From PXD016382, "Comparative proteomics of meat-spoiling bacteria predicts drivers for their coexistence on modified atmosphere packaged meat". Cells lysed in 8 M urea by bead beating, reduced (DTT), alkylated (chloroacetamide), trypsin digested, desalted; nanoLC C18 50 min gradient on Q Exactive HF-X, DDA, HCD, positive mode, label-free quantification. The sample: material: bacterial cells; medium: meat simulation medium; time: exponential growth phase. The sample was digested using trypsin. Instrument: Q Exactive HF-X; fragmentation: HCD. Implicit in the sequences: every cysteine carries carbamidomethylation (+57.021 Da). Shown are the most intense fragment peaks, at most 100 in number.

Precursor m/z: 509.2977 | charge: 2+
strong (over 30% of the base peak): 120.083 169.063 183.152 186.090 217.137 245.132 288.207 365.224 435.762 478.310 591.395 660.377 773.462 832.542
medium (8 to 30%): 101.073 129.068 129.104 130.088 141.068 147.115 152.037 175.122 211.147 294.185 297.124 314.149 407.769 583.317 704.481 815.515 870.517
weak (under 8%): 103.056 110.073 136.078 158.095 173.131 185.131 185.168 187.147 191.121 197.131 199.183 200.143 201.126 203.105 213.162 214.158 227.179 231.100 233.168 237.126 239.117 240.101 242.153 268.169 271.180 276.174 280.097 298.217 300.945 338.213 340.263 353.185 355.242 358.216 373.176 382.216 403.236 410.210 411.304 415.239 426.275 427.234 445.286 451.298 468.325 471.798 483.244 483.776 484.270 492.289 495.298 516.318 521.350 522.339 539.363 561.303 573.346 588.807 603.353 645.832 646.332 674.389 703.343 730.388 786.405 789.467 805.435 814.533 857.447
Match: FPIGSIDIR (0.99)
Bond coverage: 8 of 8; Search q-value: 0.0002; Protein: lipoate--protein ligase (lplJ, A0A1D2LUD1); Organism: Brochothrix thermosphacta; Order not fixed by the main ion series: none
Assigned peaks: 120.083: immonium F, 158.095: y1-NH3, 173.131: int(SI-CO), 175.122: y1, 183.152: int(PI-CO), 201.126: int(SI), 211.147: int(PI), 217.137: a2, 245.132: b2, 268.169: int(PIG), 271.180: y2-NH3, 288.207: y2, 358.216: b3, 373.176: int(GSID), 403.236: y3, 415.239: b4, 435.762: y8^2, 516.318: y4, 583.317: int(PIGSID), 603.353: y5, 660.377: y6, 730.388: b7, 773.462: y7, 870.517: y8
Probably co-isolated: GQQLLLAFK, 2+, precursor 509.32. Ions: 147.115: y1, 186.090: b2, 294.185: y2, 314.149: b3, 365.224: y3, 427.234: b4, 478.310: y4, 591.395: y5, 704.481: y6, 832.542: y7